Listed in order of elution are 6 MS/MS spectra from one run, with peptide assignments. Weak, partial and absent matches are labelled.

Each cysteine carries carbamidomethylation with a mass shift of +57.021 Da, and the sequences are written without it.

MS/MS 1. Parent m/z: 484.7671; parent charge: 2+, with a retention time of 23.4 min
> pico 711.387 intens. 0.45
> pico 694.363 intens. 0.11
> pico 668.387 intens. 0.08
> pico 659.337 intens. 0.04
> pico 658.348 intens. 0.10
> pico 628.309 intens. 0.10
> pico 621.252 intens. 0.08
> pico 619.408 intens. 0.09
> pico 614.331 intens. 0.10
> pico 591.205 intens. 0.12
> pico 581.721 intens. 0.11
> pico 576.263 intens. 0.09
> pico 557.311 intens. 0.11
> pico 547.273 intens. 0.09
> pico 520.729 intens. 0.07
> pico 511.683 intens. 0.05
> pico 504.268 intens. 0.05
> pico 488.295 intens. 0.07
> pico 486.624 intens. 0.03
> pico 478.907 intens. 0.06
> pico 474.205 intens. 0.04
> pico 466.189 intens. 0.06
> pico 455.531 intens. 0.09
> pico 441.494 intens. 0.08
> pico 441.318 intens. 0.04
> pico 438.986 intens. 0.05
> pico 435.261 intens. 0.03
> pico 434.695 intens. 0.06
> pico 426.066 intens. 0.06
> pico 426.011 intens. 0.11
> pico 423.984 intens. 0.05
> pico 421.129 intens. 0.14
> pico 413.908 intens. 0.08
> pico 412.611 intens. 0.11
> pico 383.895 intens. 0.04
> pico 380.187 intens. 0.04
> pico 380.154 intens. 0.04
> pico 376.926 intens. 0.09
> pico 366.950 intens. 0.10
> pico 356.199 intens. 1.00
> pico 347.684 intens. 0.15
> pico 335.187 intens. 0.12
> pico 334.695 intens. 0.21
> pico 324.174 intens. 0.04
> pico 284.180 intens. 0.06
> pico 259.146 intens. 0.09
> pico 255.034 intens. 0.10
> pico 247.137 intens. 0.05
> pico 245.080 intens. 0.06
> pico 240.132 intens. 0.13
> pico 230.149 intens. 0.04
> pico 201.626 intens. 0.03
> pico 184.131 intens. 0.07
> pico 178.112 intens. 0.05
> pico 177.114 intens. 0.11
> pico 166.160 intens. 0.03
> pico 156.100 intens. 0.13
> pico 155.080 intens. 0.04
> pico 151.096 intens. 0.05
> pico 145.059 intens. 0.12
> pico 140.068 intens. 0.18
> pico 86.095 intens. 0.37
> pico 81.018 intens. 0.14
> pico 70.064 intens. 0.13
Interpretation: GSLPGPNK[Carbamyl]R (high)
Explained intensity: 40%; From protein: Large ribosomal subunit protein uL3 (rplC, I3R7Q9); Protein positions: 300-308; Measured neutral mass: 967.520 Da
Fragment annotation: imm P at 70.064, imm L/I at 86.095, b2 at 145.059, a3 at 230.149, b3-H2O at 240.132, y6-NH3++ at 347.684, y6++ at 356.199, y4 at 557.311, y5 at 614.331, y6-NH3 at 694.363, y6 at 711.387

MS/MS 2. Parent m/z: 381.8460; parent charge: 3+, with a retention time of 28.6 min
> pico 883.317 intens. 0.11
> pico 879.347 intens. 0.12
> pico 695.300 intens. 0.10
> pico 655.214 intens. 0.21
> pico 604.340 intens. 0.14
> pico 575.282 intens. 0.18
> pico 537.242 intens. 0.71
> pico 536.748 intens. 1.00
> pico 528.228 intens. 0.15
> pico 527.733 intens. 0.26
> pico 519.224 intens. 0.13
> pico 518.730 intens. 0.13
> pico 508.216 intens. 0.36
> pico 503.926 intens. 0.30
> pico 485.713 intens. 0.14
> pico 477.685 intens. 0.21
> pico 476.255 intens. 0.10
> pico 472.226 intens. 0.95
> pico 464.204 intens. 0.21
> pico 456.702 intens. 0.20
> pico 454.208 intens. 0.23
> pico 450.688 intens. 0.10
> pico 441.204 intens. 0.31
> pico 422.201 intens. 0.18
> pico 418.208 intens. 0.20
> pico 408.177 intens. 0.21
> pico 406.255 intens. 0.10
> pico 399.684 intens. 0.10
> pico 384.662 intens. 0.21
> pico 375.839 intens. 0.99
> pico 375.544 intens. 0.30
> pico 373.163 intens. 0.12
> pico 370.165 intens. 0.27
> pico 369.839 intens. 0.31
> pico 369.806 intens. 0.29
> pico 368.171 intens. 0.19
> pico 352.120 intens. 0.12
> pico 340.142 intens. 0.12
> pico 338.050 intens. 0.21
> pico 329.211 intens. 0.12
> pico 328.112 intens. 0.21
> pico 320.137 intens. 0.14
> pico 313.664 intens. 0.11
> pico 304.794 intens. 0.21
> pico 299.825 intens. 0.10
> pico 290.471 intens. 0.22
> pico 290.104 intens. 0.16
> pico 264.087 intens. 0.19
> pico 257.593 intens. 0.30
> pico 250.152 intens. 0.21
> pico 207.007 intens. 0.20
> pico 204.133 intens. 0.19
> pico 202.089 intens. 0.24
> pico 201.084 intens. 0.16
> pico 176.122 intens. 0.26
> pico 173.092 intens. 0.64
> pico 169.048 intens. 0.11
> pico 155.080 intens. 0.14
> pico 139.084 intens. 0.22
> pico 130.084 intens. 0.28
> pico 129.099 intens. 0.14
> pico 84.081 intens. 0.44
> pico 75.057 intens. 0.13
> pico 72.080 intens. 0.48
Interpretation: none found
Measured neutral mass: 1142.516 Da

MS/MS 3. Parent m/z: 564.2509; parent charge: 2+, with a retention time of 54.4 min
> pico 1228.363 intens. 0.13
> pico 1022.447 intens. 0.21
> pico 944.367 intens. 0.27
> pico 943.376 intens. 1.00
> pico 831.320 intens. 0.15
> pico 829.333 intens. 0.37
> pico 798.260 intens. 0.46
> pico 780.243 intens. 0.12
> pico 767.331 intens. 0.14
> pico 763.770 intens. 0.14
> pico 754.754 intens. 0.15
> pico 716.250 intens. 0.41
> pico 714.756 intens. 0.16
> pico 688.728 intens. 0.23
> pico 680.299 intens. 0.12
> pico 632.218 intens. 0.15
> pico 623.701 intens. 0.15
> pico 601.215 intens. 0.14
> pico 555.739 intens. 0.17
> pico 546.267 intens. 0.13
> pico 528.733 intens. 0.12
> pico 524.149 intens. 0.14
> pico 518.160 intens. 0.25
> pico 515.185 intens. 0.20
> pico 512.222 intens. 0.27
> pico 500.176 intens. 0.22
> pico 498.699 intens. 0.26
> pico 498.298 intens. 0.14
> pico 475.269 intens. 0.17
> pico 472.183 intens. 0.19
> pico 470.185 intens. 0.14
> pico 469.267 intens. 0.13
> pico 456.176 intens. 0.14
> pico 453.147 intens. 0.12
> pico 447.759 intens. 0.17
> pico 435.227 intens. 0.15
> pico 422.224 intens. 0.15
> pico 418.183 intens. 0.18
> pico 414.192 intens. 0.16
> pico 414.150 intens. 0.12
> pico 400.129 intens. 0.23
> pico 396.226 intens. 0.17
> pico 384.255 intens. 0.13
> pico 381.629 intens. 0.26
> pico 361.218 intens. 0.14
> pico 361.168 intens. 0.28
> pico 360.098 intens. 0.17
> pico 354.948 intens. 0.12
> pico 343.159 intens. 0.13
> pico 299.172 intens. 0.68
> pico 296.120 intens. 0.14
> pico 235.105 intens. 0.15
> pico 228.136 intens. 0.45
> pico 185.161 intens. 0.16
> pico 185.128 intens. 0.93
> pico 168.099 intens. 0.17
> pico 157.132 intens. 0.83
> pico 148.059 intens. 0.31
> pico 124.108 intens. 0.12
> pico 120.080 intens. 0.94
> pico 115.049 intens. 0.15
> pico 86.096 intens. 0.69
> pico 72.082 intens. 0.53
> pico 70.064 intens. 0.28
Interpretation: ALNIDMSPSAS with a sodium ion in place of a proton (+21.982 Da); the site is not settled (high)
From protein: DUF106 domain-containing protein (HFX_2509, I3R7I1); Protein positions: 295-305; Measured neutral mass: 1126.487 Da
Fragment annotation: imm P at 70.064, imm L/I at 86.096, a2 at 157.132, b2 at 185.128, b3 at 299.172, y4-H2O at 343.159, y4 at 361.168, precursor-NH3++ at 555.739, b6 at 680.299, y7 at 716.250, b7 at 767.331, y8 at 829.333, y9 at 943.376, b10 at 1022.447

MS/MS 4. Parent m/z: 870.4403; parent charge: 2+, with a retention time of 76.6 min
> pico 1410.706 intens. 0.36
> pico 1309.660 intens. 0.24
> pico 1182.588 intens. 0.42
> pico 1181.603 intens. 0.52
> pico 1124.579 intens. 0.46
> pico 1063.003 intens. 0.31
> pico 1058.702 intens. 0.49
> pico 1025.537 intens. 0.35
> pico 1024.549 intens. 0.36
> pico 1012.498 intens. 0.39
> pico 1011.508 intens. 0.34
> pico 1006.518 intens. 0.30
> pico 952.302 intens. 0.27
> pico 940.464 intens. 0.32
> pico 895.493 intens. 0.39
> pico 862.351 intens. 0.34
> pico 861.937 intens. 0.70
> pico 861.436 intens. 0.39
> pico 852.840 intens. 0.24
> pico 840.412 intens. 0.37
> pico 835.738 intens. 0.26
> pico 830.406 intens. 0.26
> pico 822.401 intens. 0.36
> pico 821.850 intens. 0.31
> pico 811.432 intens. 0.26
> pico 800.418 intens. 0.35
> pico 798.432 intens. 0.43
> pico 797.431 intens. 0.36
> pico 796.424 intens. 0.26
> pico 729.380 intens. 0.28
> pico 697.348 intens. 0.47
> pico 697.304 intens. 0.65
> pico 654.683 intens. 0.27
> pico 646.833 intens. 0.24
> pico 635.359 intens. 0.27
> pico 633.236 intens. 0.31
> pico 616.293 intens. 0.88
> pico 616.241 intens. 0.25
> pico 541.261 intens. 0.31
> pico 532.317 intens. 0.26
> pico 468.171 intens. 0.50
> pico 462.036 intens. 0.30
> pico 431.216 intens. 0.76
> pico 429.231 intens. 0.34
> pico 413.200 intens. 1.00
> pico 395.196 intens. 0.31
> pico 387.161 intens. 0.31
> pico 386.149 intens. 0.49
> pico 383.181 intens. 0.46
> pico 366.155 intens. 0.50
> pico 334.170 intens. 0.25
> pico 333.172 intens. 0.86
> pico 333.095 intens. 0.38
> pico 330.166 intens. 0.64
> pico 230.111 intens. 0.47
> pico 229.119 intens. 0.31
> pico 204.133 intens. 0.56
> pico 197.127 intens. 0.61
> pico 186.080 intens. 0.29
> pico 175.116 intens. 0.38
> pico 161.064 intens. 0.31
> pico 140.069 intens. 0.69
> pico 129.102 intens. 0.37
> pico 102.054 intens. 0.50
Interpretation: [Formyl]-STLTQGLATEYTLEGK (moderate) or S[Formyl]TLTQGLATEYTLEGK (very low) or ST[Formyl]LTQGLATEYTLEGK (very low)
Localization is not certain.
From protein: ABC transporter substrate-binding protein (oppA, I3R270); Protein positions: 104-119; Measured neutral mass: 1738.866 Da
Fragment annotation for the leading candidate: imm E at 102.054, y1-H2O at 129.102, y2 at 204.133, TQ internal at 230.111, b3 at 330.166, y3 at 333.172, b4-H2O at 413.200, y4-NH3 at 429.231, b4 at 431.216, b5-H2O at 541.261, b6 at 616.293, y12-NH3++ at 646.833, y13-NH3++ at 697.348, b7 at 729.380, b8 at 800.418, y7-NH3 at 822.401, precursor-H2O++ at 861.436, precursor-NH3++ at 861.937, y8 at 940.464, y9 at 1011.508, b10-H2O at 1012.498, y10 at 1124.579, y11 at 1181.603, y12 at 1309.660, y13 at 1410.706

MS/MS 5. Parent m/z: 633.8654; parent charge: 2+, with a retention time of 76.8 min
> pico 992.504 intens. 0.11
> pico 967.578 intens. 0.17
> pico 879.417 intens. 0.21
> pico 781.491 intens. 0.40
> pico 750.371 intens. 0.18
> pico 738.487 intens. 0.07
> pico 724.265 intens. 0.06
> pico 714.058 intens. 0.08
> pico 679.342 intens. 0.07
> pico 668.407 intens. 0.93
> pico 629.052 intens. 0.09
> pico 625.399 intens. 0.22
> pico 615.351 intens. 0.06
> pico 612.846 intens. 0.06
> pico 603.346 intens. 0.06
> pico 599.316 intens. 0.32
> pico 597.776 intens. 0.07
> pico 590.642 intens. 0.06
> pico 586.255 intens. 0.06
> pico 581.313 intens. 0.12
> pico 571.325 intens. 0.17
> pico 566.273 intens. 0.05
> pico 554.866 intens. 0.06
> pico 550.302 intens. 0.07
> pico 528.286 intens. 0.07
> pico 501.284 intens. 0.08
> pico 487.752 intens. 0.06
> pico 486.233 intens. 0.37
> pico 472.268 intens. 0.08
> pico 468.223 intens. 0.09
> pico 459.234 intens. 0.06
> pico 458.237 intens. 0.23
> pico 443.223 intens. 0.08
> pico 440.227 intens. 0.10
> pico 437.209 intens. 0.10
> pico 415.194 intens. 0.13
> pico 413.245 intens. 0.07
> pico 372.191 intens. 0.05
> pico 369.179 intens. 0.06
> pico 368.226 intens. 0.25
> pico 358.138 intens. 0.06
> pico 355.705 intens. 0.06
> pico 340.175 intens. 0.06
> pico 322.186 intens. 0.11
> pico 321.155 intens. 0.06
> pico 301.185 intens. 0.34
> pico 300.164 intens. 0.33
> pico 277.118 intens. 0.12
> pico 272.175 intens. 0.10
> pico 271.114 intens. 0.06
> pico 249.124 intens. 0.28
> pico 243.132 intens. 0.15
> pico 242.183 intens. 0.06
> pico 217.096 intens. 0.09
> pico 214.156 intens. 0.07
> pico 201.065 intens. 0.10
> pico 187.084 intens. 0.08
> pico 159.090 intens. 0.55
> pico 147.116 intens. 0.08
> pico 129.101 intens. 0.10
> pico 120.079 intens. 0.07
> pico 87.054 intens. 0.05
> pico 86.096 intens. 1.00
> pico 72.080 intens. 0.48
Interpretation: ADLWLPVK[Carbamyl]PGK (low)
Measured neutral mass: 1265.716 Da
Fragment annotation: imm V at 72.080, imm L/I at 86.096, y1-H2O at 129.101, imm W at 159.090, y3 at 301.185, PVK[Carbamyl] internal at 368.226, DLW internal at 415.194, a4 at 458.237, b4-H2O at 468.223, b4 at 486.233, a5 at 571.325, b5 at 599.316, y6 at 668.407, y7 at 781.491, y8 at 967.578

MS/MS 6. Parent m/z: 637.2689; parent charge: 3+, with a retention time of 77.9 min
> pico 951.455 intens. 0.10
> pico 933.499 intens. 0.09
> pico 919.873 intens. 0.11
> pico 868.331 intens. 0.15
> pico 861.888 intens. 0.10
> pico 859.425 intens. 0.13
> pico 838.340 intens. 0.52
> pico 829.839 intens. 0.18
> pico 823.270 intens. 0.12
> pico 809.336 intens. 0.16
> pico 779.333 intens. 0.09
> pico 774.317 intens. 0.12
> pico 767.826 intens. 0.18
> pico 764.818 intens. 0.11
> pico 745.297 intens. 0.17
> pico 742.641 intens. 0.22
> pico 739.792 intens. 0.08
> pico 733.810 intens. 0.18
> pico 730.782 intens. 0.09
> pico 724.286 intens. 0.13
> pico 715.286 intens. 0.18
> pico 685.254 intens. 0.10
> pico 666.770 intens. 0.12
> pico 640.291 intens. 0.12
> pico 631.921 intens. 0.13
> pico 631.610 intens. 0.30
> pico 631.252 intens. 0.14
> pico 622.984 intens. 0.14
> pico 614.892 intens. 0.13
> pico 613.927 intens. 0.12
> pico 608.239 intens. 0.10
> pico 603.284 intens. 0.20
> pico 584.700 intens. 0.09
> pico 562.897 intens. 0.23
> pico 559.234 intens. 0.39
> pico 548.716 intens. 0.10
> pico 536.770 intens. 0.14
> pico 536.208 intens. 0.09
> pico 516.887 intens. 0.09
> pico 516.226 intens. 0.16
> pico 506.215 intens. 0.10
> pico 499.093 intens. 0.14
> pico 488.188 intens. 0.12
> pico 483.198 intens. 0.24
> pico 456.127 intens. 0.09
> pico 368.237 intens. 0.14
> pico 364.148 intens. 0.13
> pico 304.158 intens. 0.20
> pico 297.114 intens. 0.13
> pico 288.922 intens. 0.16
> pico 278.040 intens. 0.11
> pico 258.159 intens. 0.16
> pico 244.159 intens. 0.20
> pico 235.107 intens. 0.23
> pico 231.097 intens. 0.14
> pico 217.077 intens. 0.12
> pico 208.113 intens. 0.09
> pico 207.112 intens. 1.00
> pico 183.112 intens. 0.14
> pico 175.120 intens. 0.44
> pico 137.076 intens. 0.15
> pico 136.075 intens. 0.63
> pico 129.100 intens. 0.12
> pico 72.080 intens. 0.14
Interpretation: AYEVWMNAAEQQFER with a potassium ion in place of a proton (+37.956 Da); the site is not settled (high)
From protein: Poly(3-hydroxyalkanoate) polymerase subunit PhaE (phaE, I3R9Z3); Protein positions: 63-77; Measured neutral mass: 1908.785 Da
Fragment annotation: imm V at 72.080, imm Y at 136.075, y1 at 175.120, a2 at 207.112, b2 at 235.107, y2 at 304.158, b3 at 364.148, y13+++ at 559.234, y10++ at 631.252, y11-H2O++ at 715.286, y11++ at 724.286, y12-H2O++ at 764.818, y13-NH3++ at 829.839, y13++ at 838.340, y14++ at 919.873

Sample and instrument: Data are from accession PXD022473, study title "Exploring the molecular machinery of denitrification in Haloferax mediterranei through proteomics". Species: Haloferax mediterranei ATCC 33500. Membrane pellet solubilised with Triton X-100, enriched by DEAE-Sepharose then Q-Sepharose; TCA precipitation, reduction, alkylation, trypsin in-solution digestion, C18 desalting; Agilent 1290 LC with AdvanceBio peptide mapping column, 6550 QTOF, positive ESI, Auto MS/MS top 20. Sample conditions: strain: R-4 (ATCC 33500); material: membrane fraction (detergent micelles); genotype: wild type; treatment: anaerobic with 50 mM nitrate (denitrifying); time: 6 days anaerobic incubation; medium: 20% salt water with 0.5% yeast extract; extract: Triton X-100 solubilised membrane proteins; method: reversed-phase peptide LC, positive ESI QTOF, Auto MS/MS. Proteins were proteolysed with trypsin. Fragmentation by CID.